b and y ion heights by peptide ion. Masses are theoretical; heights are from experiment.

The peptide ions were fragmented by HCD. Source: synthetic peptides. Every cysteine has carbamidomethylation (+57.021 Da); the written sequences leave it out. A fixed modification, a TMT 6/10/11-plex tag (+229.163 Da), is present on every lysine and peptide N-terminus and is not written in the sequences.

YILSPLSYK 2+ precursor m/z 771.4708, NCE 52
376.276 15 <y1>
393.234 100 <b1>
506.318 29 <b2>
539.339 5 <y2>
619.402 8 <b3>
626.371 5 <y3>
706.434 3 <b4>
836.508 1 <y5>

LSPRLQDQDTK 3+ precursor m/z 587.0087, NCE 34
342.224 11 <b4(2+)>
343.254 14 <b1>
376.276 16 <y1>
430.286 15 <b2>
462.795 5 <b6(2+)>
477.323 51 <y2>
520.309 100 <b7(2+)>
584.338 4 <b8(2+)>
592.350 15 <y3>
641.851 47 <b9(2+)>
665.370 6 <y9(2+)>
692.375 3 <b10(2+)>
708.886 13 <y10(2+)>
720.409 26 <y4>
835.436 6 <y5>
963.494 1 <y6>
1039.610 2 <b7>
1076.578 1 <y7>

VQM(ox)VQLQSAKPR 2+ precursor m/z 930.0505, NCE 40
175.119 17 <y1>
272.172 25 <y2>
329.239 100 <b1>
457.297 80 <b2>
578.854 2 <y8(2+)>
604.333 10 <b3>
629.430 8 <y3>
700.467 15 <y4>
703.401 2 <b4>
787.499 19 <y5>
831.460 3 <b5>
915.557 22 <y6>
1028.641 30 <y7>
1156.700 34 <y8>
1255.768 31 <y9>

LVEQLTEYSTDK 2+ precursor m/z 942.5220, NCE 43
343.254 100 <b1>
376.276 74 <y1>
442.323 43 <b2>
491.303 12 <y2>
571.365 46 <b3>
592.350 9 <y3>
679.382 13 <y4>
699.424 36 <b4>
812.508 10 <b5>
842.446 9 <y5>
913.556 6 <b6>
971.488 4 <y6>
1042.598 6 <b7>
1072.536 5 <y7>
1185.620 2 <y8>
1205.661 2 <b8>
1442.721 1 <y10>

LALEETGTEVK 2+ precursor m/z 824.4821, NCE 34
343.254 100 <b1>
376.276 97 <y1>
414.291 94 <b2>
475.344 52 <y2>
527.375 51 <b3>
604.387 16 <y3>
656.418 49 <b4>
705.434 12 <y4>
762.456 35 <y5>
785.461 43 <b5>
863.504 32 <y6>
886.508 17 <b6>
943.530 8 <b7>
992.546 25 <y7>
1044.578 8 <b8>
1121.589 28 <y8>
1173.620 21 <b9>
1234.673 22 <y9>
1272.688 15 <b10>
1305.710 30 <y10>

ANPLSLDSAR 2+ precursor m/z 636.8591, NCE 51
175.119 80 <y1>
246.156 8 <y2>
301.207 45 <b1>
333.188 51 <y3>
415.250 100 <b2>
448.215 4 <y4>
512.303 11 <b3>
561.299 2 <y5>
625.387 9 <b4>
648.331 5 <y6>
712.419 5 <b5>
761.415 2 <y7>
858.468 4 <y8>

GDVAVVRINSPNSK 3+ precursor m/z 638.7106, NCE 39
287.192 11 <b1>
337.705 28 <y4(2+)>
376.276 39 <y1>
381.221 6 <y5(2+)>
402.219 100 <b2>
463.308 33 <y2>
463.785 28 <b7(2+)>
501.287 28 <b3>
572.324 94 <b4>
572.835 6 <y8(2+)>
577.351 39 <y3>
620.864 17 <b10(2+)>
622.370 11 <y9(2+)>
671.393 100 <b5>
671.904 11 <y10(2+)>
674.403 100 <y4>
707.422 17 <y11(2+)>
726.412 11 <b12(2+)>
756.957 83 <y12(2+)>
761.435 33 <y5>
769.928 11 <b13(2+)>
770.461 33 <b6>
814.470 6 <y13(2+)>
875.478 22 <y6>
988.562 17 <y7>

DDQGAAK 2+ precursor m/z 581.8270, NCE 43
345.197 30 <b1>
376.276 51 <y1>
447.313 24 <y2>
460.224 100 <b2>
575.371 28 <y4>
588.283 33 <b3>
645.304 29 <b4>
703.430 31 <y5>
716.341 29 <b5>
787.378 23 <b6>
818.457 12 <y6>